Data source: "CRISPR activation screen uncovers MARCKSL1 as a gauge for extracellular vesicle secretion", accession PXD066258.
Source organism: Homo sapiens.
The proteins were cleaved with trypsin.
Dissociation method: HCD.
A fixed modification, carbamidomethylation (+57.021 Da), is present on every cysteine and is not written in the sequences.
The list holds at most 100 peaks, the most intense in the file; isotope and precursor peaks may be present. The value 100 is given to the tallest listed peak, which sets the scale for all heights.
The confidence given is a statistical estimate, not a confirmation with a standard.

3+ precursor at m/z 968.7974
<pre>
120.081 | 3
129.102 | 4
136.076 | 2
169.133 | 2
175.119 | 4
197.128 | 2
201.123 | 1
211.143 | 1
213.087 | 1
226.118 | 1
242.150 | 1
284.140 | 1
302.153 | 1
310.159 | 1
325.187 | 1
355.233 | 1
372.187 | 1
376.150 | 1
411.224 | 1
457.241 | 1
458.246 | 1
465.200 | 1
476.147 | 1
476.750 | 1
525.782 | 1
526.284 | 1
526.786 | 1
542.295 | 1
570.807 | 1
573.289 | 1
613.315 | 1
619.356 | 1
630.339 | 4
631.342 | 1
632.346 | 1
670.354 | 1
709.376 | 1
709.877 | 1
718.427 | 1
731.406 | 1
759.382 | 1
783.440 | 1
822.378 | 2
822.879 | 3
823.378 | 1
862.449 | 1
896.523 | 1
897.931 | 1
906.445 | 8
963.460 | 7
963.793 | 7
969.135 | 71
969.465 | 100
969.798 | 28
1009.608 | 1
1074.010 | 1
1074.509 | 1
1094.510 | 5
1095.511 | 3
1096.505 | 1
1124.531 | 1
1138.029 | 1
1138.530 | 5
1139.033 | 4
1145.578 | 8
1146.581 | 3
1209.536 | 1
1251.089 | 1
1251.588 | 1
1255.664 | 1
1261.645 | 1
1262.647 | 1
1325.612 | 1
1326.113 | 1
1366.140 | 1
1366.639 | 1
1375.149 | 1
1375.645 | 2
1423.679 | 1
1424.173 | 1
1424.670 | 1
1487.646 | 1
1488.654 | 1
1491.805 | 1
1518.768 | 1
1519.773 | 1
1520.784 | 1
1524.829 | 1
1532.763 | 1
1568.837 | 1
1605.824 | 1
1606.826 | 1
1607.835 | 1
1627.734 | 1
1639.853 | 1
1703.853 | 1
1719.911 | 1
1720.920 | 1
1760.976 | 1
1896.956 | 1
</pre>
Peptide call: RVTYVVLDEADRMFDMGFEPQVMR
Certainty: highly likely, 90%
PTMs: none; Formula: C127H198N34O38S3; Theoretical neutral mass: 2903.3768 Da; Intensity explained: 16%; Backbone bonds with an ion: 10 of 23; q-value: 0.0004; Residues whose order the peaks leave open: R1-V5, L7-D11, M13-F14, M16-G17, P20-M23
What each peak is: [(120.081, "b2-NH3^2"), (136.076, "imm(Y)"), (175.119, "y1"), (201.123, "int(VT)"), (226.118, "int(PQ)"), (325.187, "int(PQV)"), (613.315, "y5-NH3"), (619.356, "b5"), (630.339, "y5"), (631.342, "y5 M+1"), (632.346, "y5 M+2"), (709.376, "b12^2"), (709.877, "b12^2 M+1"), (718.427, "b6"), (759.382, "y6"), (822.378, "y13^2"), (822.879, "y13^2 M+1"), (823.378, "y13^2 M+2"), (906.445, "y7"), (1094.510, "y9"), (1095.511, "y9 M+1"), (1096.505, "y9 M+2"), (1138.029, "b19^2"), (1209.536, "y10"), (1261.645, "b11"), (1262.647, "b11 M+1"), (1366.140, "y23-NH3^2"), (1366.639, "y23-NH3^2 M+1"), (1487.646, "y12"), (1488.654, "y12 M+1")]